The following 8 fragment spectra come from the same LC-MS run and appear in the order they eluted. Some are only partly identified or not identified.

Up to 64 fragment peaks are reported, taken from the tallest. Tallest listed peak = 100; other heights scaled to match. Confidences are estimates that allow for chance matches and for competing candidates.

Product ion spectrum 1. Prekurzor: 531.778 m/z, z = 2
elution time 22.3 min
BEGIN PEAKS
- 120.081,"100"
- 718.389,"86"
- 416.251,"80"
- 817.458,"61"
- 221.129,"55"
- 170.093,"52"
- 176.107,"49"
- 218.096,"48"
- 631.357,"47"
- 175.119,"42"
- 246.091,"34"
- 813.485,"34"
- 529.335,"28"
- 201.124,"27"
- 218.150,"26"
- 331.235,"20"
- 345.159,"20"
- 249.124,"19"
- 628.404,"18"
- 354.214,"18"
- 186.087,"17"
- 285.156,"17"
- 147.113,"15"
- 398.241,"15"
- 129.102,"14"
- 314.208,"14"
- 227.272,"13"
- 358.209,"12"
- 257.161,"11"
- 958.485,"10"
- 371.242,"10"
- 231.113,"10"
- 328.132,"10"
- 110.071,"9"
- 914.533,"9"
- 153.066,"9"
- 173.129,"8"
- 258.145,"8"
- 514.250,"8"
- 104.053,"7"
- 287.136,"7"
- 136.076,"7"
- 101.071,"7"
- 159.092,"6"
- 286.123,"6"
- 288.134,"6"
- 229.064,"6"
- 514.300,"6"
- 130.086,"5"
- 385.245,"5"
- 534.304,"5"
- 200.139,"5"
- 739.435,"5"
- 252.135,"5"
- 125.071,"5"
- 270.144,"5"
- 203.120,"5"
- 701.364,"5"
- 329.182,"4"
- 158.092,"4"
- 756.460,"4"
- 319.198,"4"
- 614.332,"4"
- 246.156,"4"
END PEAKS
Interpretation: NMVSPYPVR
How sure: 90%
Fragment annotation:
BEGIN PEAKS
- 120.081,"100" = unassigned
- 718.389,"86" = y6
- 416.251,"80" = unassigned
- 817.458,"61" = y7
- 221.129,"55" = unassigned
- 170.093,"52" = unassigned
- 176.107,"49" = unassigned
- 218.096,"48" = a2
- 631.357,"47" = y5
- 175.119,"42" = y1
- 246.091,"34" = b2
- 813.485,"34" = unassigned
- 529.335,"28" = unassigned
- 201.124,"27" = unassigned
- 218.150,"26" = unassigned
- 331.235,"20" = unassigned
- 345.159,"20" = b3
- 249.124,"19" = unassigned
- 628.404,"18" = unassigned
- 354.214,"18" = y3-NH3
- 186.087,"17" = unassigned
- 285.156,"17" = unassigned
- 147.113,"15" = unassigned
- 398.241,"15" = unassigned
- 129.102,"14" = unassigned
- 314.208,"14" = unassigned
- 227.272,"13" = unassigned
- 358.209,"12" = unassigned
- 257.161,"11" = y2-NH3
- 958.485,"10" = unassigned
- 371.242,"10" = y3
- 231.113,"10" = unassigned
- 328.132,"10" = b3-NH3
- 110.071,"9" = unassigned
- 914.533,"9" = unassigned
- 153.066,"9" = unassigned
- 173.129,"8" = unassigned
- 258.145,"8" = unassigned
- 514.250,"8" = unassigned
- 104.053,"7" = immonium M
- 287.136,"7" = unassigned
- 136.076,"7" = immonium Y
- 101.071,"7" = unassigned
- 159.092,"6" = unassigned
- 286.123,"6" = unassigned
- 288.134,"6" = unassigned
- 229.064,"6" = b2-NH3
- 514.300,"6" = unassigned
- 130.086,"5" = unassigned
- 385.245,"5" = unassigned
- 534.304,"5" = y4
- 200.139,"5" = unassigned
- 739.435,"5" = unassigned
- 252.135,"5" = unassigned
- 125.071,"5" = unassigned
- 270.144,"5" = unassigned
- 203.120,"5" = unassigned
- 701.364,"5" = y6-NH3
- 329.182,"4" = unassigned
- 158.092,"4" = y1-NH3
- 756.460,"4" = unassigned
- 319.198,"4" = unassigned
- 614.332,"4" = y5-NH3
- 246.156,"4" = unassigned
END PEAKS

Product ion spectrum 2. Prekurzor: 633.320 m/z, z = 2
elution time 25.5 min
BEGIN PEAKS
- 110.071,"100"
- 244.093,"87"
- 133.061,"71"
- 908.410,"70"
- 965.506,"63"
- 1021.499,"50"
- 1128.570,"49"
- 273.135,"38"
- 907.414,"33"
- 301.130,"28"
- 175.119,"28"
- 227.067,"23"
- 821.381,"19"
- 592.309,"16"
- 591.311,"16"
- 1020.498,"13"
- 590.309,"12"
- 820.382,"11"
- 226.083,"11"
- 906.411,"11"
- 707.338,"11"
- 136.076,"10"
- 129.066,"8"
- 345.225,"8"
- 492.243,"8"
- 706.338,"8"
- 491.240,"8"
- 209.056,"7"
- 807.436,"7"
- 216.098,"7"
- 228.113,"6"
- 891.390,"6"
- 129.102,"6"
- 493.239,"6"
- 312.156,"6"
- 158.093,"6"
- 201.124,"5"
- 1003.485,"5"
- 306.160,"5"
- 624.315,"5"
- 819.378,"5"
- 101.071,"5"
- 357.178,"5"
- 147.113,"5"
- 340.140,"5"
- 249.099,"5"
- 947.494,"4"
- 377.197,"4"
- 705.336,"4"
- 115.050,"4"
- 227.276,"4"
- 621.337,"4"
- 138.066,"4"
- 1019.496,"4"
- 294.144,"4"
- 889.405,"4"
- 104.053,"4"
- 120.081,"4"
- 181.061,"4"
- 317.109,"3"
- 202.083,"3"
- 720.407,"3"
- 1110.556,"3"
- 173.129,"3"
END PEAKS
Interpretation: HYGTSVFEGIR
How sure: 99%
Fragment annotation:
BEGIN PEAKS
- 110.071,"100" = immonium H
- 244.093,"87" = unassigned
- 133.061,"71" = unassigned
- 908.410,"70" = unassigned
- 965.506,"63" = y9
- 1021.499,"50" = unassigned
- 1128.570,"49" = y10
- 273.135,"38" = a2
- 907.414,"33" = unassigned
- 301.130,"28" = b2
- 175.119,"28" = y1
- 227.067,"23" = unassigned
- 821.381,"19" = unassigned
- 592.309,"16" = unassigned
- 591.311,"16" = unassigned
- 1020.498,"13" = unassigned
- 590.309,"12" = unassigned
- 820.382,"11" = unassigned
- 226.083,"11" = unassigned
- 906.411,"11" = unassigned
- 707.338,"11" = unassigned
- 136.076,"10" = immonium Y
- 129.066,"8" = unassigned
- 345.225,"8" = y3
- 492.243,"8" = unassigned
- 706.338,"8" = unassigned
- 491.240,"8" = unassigned
- 209.056,"7" = unassigned
- 807.436,"7" = y7
- 216.098,"7" = unassigned
- 228.113,"6" = unassigned
- 891.390,"6" = unassigned
- 129.102,"6" = unassigned
- 493.239,"6" = unassigned
- 312.156,"6" = unassigned
- 158.093,"6" = y1-NH3
- 201.124,"5" = unassigned
- 1003.485,"5" = unassigned
- 306.160,"5" = unassigned
- 624.315,"5" = precursor-H2O²⁺
- 819.378,"5" = unassigned
- 101.071,"5" = unassigned
- 357.178,"5" = unassigned
- 147.113,"5" = unassigned
- 340.140,"5" = b3-H2O
- 249.099,"5" = unassigned
- 947.494,"4" = y9-H2O
- 377.197,"4" = unassigned
- 705.336,"4" = unassigned
- 115.050,"4" = unassigned
- 227.276,"4" = unassigned
- 621.337,"4" = y5
- 138.066,"4" = unassigned
- 1019.496,"4" = unassigned
- 294.144,"4" = unassigned
- 889.405,"4" = unassigned
- 104.053,"4" = unassigned
- 120.081,"4" = immonium F
- 181.061,"4" = unassigned
- 317.109,"3" = unassigned
- 202.083,"3" = unassigned
- 720.407,"3" = y6
- 1110.556,"3" = y10-H2O
- 173.129,"3" = unassigned
END PEAKS

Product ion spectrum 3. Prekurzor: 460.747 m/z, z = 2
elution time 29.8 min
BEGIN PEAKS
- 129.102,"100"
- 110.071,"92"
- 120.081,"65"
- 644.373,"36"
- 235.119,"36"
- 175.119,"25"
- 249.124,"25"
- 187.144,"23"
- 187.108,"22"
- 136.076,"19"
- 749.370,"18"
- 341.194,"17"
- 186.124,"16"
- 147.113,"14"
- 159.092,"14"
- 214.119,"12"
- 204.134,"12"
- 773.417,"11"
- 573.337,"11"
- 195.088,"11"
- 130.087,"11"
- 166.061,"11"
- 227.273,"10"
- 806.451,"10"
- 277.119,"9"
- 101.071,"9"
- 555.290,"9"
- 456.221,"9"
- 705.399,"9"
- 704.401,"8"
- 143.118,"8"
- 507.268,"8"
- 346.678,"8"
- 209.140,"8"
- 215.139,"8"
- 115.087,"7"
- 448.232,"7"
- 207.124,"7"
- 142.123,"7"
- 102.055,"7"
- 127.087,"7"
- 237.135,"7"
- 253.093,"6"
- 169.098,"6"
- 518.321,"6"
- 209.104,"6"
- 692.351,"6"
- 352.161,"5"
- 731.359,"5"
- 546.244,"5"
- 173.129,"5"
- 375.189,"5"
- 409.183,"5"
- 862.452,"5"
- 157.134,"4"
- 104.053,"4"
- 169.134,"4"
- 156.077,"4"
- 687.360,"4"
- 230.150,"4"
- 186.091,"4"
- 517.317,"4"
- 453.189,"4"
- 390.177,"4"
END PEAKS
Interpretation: FEAGLLDR
How sure: 60%
Also possible: none of these (prob. 40%)
Fragment annotation:
BEGIN PEAKS
- 129.102,"100" = unassigned
- 110.071,"92" = unassigned
- 120.081,"65" = immonium F
- 644.373,"36" = y6
- 235.119,"36" = unassigned
- 175.119,"25" = y1
- 249.124,"25" = a2
- 187.144,"23" = unassigned
- 187.108,"22" = unassigned
- 136.076,"19" = unassigned
- 749.370,"18" = unassigned
- 341.194,"17" = unassigned
- 186.124,"16" = unassigned
- 147.113,"14" = unassigned
- 159.092,"14" = unassigned
- 214.119,"12" = unassigned
- 204.134,"12" = unassigned
- 773.417,"11" = y7
- 573.337,"11" = y5
- 195.088,"11" = unassigned
- 130.087,"11" = unassigned
- 166.061,"11" = unassigned
- 227.273,"10" = unassigned
- 806.451,"10" = unassigned
- 277.119,"9" = b2
- 101.071,"9" = unassigned
- 555.290,"9" = unassigned
- 456.221,"9" = unassigned
- 705.399,"9" = unassigned
- 704.401,"8" = unassigned
- 143.118,"8" = unassigned
- 507.268,"8" = unassigned
- 346.678,"8" = unassigned
- 209.140,"8" = unassigned
- 215.139,"8" = unassigned
- 115.087,"7" = unassigned
- 448.232,"7" = unassigned
- 207.124,"7" = unassigned
- 142.123,"7" = unassigned
- 102.055,"7" = immonium E
- 127.087,"7" = unassigned
- 237.135,"7" = unassigned
- 253.093,"6" = unassigned
- 169.098,"6" = unassigned
- 518.321,"6" = unassigned
- 209.104,"6" = unassigned
- 692.351,"6" = unassigned
- 352.161,"5" = unassigned
- 731.359,"5" = unassigned
- 546.244,"5" = unassigned
- 173.129,"5" = unassigned
- 375.189,"5" = unassigned
- 409.183,"5" = unassigned
- 862.452,"5" = unassigned
- 157.134,"4" = unassigned
- 104.053,"4" = unassigned
- 169.134,"4" = unassigned
- 156.077,"4" = unassigned
- 687.360,"4" = unassigned
- 230.150,"4" = unassigned
- 186.091,"4" = unassigned
- 517.317,"4" = unassigned
- 453.189,"4" = unassigned
- 390.177,"4" = unassigned
END PEAKS

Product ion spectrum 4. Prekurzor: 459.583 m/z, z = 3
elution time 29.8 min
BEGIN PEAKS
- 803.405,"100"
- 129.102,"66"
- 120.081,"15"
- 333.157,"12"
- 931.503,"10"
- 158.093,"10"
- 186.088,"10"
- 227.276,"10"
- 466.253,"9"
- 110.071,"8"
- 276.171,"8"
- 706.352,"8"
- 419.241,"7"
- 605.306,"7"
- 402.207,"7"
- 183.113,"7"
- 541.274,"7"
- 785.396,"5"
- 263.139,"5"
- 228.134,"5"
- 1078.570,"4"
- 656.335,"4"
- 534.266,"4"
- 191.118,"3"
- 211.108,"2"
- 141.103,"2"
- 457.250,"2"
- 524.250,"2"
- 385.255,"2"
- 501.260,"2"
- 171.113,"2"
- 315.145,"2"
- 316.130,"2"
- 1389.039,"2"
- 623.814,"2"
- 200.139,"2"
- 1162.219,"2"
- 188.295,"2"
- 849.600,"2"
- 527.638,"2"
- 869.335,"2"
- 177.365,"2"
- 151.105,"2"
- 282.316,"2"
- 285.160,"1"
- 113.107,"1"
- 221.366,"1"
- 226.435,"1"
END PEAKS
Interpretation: INAFKPTADRPF
How sure: 99%
Fragment annotation:
BEGIN PEAKS
- 803.405,"100" = y7
- 129.102,"66" = unassigned
- 120.081,"15" = immonium F
- 333.157,"12" = int(NAF)
- 931.503,"10" = y8
- 158.093,"10" = int(NA-CO)
- 186.088,"10" = int(NA)
- 227.276,"10" = unassigned
- 466.253,"9" = y8²⁺
- 110.071,"8" = unassigned
- 276.171,"8" = int(FK)
- 706.352,"8" = y6
- 419.241,"7" = y3
- 605.306,"7" = y5
- 402.207,"7" = y7²⁺
- 183.113,"7" = unassigned
- 541.274,"7" = int(PTADR)
- 785.396,"5" = y7-H2O
- 263.139,"5" = y2
- 228.134,"5" = b2
- 1078.570,"4" = y9
- 656.335,"4" = unassigned
- 534.266,"4" = y4
- 191.118,"3" = unassigned
- 211.108,"2" = b2-NH3
- 141.103,"2" = unassigned
- 457.250,"2" = y8-H2O²⁺
- 524.250,"2" = unassigned
- 385.255,"2" = unassigned
- 501.260,"2" = unassigned
- 171.113,"2" = unassigned
- 315.145,"2" = unassigned
- 316.130,"2" = unassigned
- 1389.039,"2" = unassigned
- 623.814,"2" = y11-NH3²⁺
- 200.139,"2" = a2
- 1162.219,"2" = unassigned
- 188.295,"2" = unassigned
- 849.600,"2" = unassigned
- 527.638,"2" = unassigned
- 869.335,"2" = unassigned
- 177.365,"2" = unassigned
- 151.105,"2" = unassigned
- 282.316,"2" = unassigned
- 285.160,"1" = unassigned
- 113.107,"1" = unassigned
- 221.366,"1" = unassigned
- 226.435,"1" = unassigned
END PEAKS

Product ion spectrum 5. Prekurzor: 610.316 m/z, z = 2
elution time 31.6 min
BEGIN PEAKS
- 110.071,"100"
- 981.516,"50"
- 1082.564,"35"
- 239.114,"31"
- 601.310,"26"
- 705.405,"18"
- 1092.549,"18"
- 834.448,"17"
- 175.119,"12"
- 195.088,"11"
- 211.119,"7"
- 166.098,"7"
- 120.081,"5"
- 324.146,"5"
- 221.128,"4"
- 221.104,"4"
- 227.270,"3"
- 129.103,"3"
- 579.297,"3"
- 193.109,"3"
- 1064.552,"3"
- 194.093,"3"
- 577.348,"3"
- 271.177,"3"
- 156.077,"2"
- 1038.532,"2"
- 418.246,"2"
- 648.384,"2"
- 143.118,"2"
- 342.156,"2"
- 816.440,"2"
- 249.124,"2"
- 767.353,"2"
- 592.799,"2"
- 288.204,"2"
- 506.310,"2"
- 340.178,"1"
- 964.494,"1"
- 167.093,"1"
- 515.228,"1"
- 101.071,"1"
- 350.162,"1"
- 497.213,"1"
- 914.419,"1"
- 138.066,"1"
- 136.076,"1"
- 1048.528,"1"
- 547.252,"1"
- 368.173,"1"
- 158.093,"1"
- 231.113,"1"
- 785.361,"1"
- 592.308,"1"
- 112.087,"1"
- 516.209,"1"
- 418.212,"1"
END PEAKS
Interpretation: HTFEGAAAFLR
How sure: 99%
Fragment annotation:
BEGIN PEAKS
- 110.071,"100" = immonium H
- 981.516,"50" = y9
- 1082.564,"35" = y10
- 239.114,"31" = b2
- 601.310,"26" = precursor-H2O²⁺
- 705.405,"18" = y7
- 1092.549,"18" = unassigned
- 834.448,"17" = y8
- 175.119,"12" = y1
- 195.088,"11" = unassigned
- 211.119,"7" = a2
- 166.098,"7" = unassigned
- 120.081,"5" = immonium F
- 324.146,"5" = unassigned
- 221.128,"4" = int(TF-CO)
- 221.104,"4" = b2-H2O
- 227.270,"3" = unassigned
- 129.103,"3" = unassigned
- 579.297,"3" = unassigned
- 193.109,"3" = unassigned
- 1064.552,"3" = y10-H2O
- 194.093,"3" = unassigned
- 577.348,"3" = y5
- 271.177,"3" = y2-NH3
- 156.077,"2" = unassigned
- 1038.532,"2" = unassigned
- 418.246,"2" = y3-NH3
- 648.384,"2" = y6
- 143.118,"2" = unassigned
- 342.156,"2" = unassigned
- 816.440,"2" = y8-H2O
- 249.124,"2" = int(TF)
- 767.353,"2" = b8-H2O
- 592.799,"2" = unassigned
- 288.204,"2" = y2
- 506.310,"2" = y4
- 340.178,"1" = unassigned
- 964.494,"1" = y9-NH3
- 167.093,"1" = unassigned
- 515.228,"1" = b4
- 101.071,"1" = unassigned
- 350.162,"1" = unassigned
- 497.213,"1" = b4-H2O
- 914.419,"1" = b9-H2O
- 138.066,"1" = unassigned
- 136.076,"1" = unassigned
- 1048.528,"1" = unassigned
- 547.252,"1" = unassigned
- 368.173,"1" = b3-H2O
- 158.093,"1" = y1-NH3
- 231.113,"1" = int(TF-H2O)
- 785.361,"1" = b8
- 592.308,"1" = unassigned
- 112.087,"1" = immonium R-NH3
- 516.209,"1" = unassigned
- 418.212,"1" = unassigned
END PEAKS

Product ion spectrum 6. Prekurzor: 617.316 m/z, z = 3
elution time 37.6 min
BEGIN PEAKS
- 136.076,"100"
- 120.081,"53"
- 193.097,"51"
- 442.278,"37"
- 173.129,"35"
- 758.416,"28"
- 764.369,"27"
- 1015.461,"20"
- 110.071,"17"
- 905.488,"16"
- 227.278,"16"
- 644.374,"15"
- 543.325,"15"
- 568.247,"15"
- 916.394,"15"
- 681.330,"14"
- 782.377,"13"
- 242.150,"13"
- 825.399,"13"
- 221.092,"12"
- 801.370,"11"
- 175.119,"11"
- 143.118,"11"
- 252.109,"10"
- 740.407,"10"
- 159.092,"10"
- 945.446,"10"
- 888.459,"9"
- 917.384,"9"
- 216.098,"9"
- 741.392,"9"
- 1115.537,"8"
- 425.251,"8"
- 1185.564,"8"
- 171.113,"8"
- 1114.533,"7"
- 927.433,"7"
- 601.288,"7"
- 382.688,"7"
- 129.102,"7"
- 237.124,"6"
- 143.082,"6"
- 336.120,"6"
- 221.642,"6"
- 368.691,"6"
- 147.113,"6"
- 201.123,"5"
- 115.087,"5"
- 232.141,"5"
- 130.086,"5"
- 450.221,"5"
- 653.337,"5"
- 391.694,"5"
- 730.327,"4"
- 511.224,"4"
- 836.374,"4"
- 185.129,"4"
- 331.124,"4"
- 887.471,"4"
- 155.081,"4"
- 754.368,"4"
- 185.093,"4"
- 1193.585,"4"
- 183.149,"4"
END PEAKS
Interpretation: HNTTGGLTYFNTTPLGR
How sure: 90%
Fragment annotation:
BEGIN PEAKS
- 136.076,"100" = immonium Y
- 120.081,"53" = immonium F
- 193.097,"51" = unassigned
- 442.278,"37" = y4
- 173.129,"35" = unassigned
- 758.416,"28" = y7
- 764.369,"27" = b8-H2O
- 1015.461,"20" = unassigned
- 110.071,"17" = immonium H
- 905.488,"16" = y8
- 227.278,"16" = unassigned
- 644.374,"15" = y6
- 543.325,"15" = y5
- 568.247,"15" = b6
- 916.394,"15" = unassigned
- 681.330,"14" = b7
- 782.377,"13" = b8
- 242.150,"13" = unassigned
- 825.399,"13" = unassigned
- 221.092,"12" = unassigned
- 801.370,"11" = unassigned
- 175.119,"11" = y1
- 143.118,"11" = int(GL-CO)
- 252.109,"10" = b2
- 740.407,"10" = y7-H2O
- 159.092,"10" = unassigned
- 945.446,"10" = b9
- 888.459,"9" = y8-NH3
- 917.384,"9" = unassigned
- 216.098,"9" = int(NT)
- 741.392,"9" = y7-NH3
- 1115.537,"8" = unassigned
- 425.251,"8" = y4-NH3
- 1185.564,"8" = unassigned
- 171.113,"8" = int(GL)
- 1114.533,"7" = unassigned
- 927.433,"7" = b9-H2O
- 601.288,"7" = unassigned
- 382.688,"7" = b8-H2O²⁺
- 129.102,"7" = unassigned
- 237.124,"6" = unassigned
- 143.082,"6" = unassigned
- 336.120,"6" = unassigned
- 221.642,"6" = y4²⁺
- 368.691,"6" = unassigned
- 147.113,"6" = unassigned
- 201.123,"5" = unassigned
- 115.087,"5" = unassigned
- 232.141,"5" = y2
- 130.086,"5" = unassigned
- 450.221,"5" = unassigned
- 653.337,"5" = a7
- 391.694,"5" = b8²⁺
- 730.327,"4" = unassigned
- 511.224,"4" = b5
- 836.374,"4" = unassigned
- 185.129,"4" = unassigned
- 331.124,"4" = unassigned
- 887.471,"4" = y8-H2O
- 155.081,"4" = unassigned
- 754.368,"4" = unassigned
- 185.093,"4" = unassigned
- 1193.585,"4" = unassigned
- 183.149,"4" = unassigned
END PEAKS

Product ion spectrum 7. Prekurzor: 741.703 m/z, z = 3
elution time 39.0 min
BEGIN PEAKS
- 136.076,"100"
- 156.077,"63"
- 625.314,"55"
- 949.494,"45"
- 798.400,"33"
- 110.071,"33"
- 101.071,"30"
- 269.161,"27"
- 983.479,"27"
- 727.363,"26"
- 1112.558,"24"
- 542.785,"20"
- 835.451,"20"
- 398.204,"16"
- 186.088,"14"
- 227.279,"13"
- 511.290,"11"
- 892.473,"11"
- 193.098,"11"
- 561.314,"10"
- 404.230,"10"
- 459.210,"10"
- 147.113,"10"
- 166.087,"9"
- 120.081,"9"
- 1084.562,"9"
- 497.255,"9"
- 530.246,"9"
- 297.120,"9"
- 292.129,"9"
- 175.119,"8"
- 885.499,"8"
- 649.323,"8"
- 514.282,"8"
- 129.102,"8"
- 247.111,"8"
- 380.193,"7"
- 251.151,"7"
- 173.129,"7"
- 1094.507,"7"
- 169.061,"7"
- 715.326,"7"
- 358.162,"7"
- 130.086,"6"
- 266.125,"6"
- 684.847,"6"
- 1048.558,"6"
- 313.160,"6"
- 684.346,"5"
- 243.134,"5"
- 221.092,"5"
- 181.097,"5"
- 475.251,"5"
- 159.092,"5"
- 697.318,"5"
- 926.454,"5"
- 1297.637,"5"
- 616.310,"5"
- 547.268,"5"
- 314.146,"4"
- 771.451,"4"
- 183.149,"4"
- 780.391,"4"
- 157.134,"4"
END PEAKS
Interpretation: VM[Oxidation]IHQPLGGYQGQATDIEIH
How sure: 99%
Fragment annotation:
BEGIN PEAKS
- 136.076,"100" = immonium Y
- 156.077,"63" = y1
- 625.314,"55" = b5
- 949.494,"45" = b9
- 798.400,"33" = y7
- 110.071,"33" = immonium H
- 101.071,"30" = immonium Q
- 269.161,"27" = y2
- 983.479,"27" = y9
- 727.363,"26" = y6
- 1112.558,"24" = b10
- 542.785,"20" = unassigned
- 835.451,"20" = b7
- 398.204,"16" = y3
- 186.088,"14" = int(QG)
- 227.279,"13" = unassigned
- 511.290,"11" = y4
- 892.473,"11" = b8
- 193.098,"11" = int(GY-CO)
- 561.314,"10" = b5-CH4SO
- 404.230,"10" = unassigned
- 459.210,"10" = int(TDIE)
- 147.113,"10" = unassigned
- 166.087,"9" = unassigned
- 120.081,"9" = unassigned
- 1084.562,"9" = a10
- 497.255,"9" = b4
- 530.246,"9" = unassigned
- 297.120,"9" = unassigned
- 292.129,"9" = int(YQ)
- 175.119,"8" = unassigned
- 885.499,"8" = b9-CH4SO
- 649.323,"8" = b12²⁺
- 514.282,"8" = unassigned
- 129.102,"8" = unassigned
- 247.111,"8" = b2
- 380.193,"7" = y3-H2O
- 251.151,"7" = y2-H2O
- 173.129,"7" = unassigned
- 1094.507,"7" = y10-NH3
- 169.061,"7" = unassigned
- 715.326,"7" = unassigned
- 358.162,"7" = int(DIE)
- 130.086,"6" = unassigned
- 266.125,"6" = int(HQ)
- 684.847,"6" = unassigned
- 1048.558,"6" = b10-CH4SO
- 313.160,"6" = b5²⁺
- 684.346,"5" = unassigned
- 243.134,"5" = int(IE)
- 221.092,"5" = int(GY)
- 181.097,"5" = unassigned
- 475.251,"5" = b9²⁺
- 159.092,"5" = unassigned
- 697.318,"5" = unassigned
- 926.454,"5" = y8
- 1297.637,"5" = b12
- 616.310,"5" = int(PLGGYQ)
- 547.268,"5" = y10-H2O²⁺
- 314.146,"4" = int(QGQ)
- 771.451,"4" = b7-CH4SO
- 183.149,"4" = unassigned
- 780.391,"4" = y7-H2O
- 157.134,"4" = unassigned
END PEAKS

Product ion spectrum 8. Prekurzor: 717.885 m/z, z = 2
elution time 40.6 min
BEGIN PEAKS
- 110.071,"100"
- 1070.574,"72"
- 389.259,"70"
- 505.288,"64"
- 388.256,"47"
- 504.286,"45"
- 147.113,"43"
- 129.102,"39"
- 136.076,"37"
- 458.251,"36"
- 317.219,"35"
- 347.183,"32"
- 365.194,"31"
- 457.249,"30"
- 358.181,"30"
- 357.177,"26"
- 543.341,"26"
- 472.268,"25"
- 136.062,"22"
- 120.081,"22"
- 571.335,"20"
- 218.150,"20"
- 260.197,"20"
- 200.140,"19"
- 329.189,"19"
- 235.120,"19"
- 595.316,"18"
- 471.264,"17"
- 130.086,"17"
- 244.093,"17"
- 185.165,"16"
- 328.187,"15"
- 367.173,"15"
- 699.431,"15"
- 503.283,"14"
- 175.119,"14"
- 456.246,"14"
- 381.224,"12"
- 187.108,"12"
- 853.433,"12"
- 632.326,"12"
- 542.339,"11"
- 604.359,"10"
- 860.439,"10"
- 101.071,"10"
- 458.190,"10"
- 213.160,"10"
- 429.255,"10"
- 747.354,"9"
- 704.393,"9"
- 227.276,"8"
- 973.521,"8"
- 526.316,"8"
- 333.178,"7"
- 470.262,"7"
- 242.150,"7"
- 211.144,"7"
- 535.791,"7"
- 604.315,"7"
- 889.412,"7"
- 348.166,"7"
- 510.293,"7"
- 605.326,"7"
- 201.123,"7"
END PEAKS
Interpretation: NIHPLIDALDDAK
How sure: 99%
Fragment annotation:
BEGIN PEAKS
- 110.071,"100" = immonium H
- 1070.574,"72" = y10
- 389.259,"70" = unassigned
- 505.288,"64" = unassigned
- 388.256,"47" = unassigned
- 504.286,"45" = unassigned
- 147.113,"43" = y1
- 129.102,"39" = y1-H2O
- 136.076,"37" = unassigned
- 458.251,"36" = unassigned
- 317.219,"35" = unassigned
- 347.183,"32" = b3-H2O
- 365.194,"31" = b3
- 457.249,"30" = unassigned
- 358.181,"30" = unassigned
- 357.177,"26" = unassigned
- 543.341,"26" = unassigned
- 472.268,"25" = unassigned
- 136.062,"22" = unassigned
- 120.081,"22" = unassigned
- 571.335,"20" = unassigned
- 218.150,"20" = y2
- 260.197,"20" = unassigned
- 200.140,"19" = a2
- 329.189,"19" = unassigned
- 235.120,"19" = unassigned
- 595.316,"18" = y11-H2O²⁺
- 471.264,"17" = unassigned
- 130.086,"17" = y1-NH3
- 244.093,"17" = unassigned
- 185.165,"16" = unassigned
- 328.187,"15" = unassigned
- 367.173,"15" = unassigned
- 699.431,"15" = unassigned
- 503.283,"14" = unassigned
- 175.119,"14" = unassigned
- 456.246,"14" = unassigned
- 381.224,"12" = unassigned
- 187.108,"12" = unassigned
- 853.433,"12" = unassigned
- 632.326,"12" = y6
- 542.339,"11" = unassigned
- 604.359,"10" = unassigned
- 860.439,"10" = y8
- 101.071,"10" = unassigned
- 458.190,"10" = unassigned
- 213.160,"10" = unassigned
- 429.255,"10" = unassigned
- 747.354,"9" = y7
- 704.393,"9" = unassigned
- 227.276,"8" = unassigned
- 973.521,"8" = y9
- 526.316,"8" = unassigned
- 333.178,"7" = y3
- 470.262,"7" = unassigned
- 242.150,"7" = unassigned
- 211.144,"7" = unassigned
- 535.791,"7" = y10²⁺
- 604.315,"7" = y11²⁺
- 889.412,"7" = unassigned
- 348.166,"7" = b3-NH3
- 510.293,"7" = int(PLIDA)
- 605.326,"7" = unassigned
- 201.123,"7" = y2-NH3
END PEAKS

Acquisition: Enzyme used for proteolysis: trypsin. Acquired with HCD fragmentation.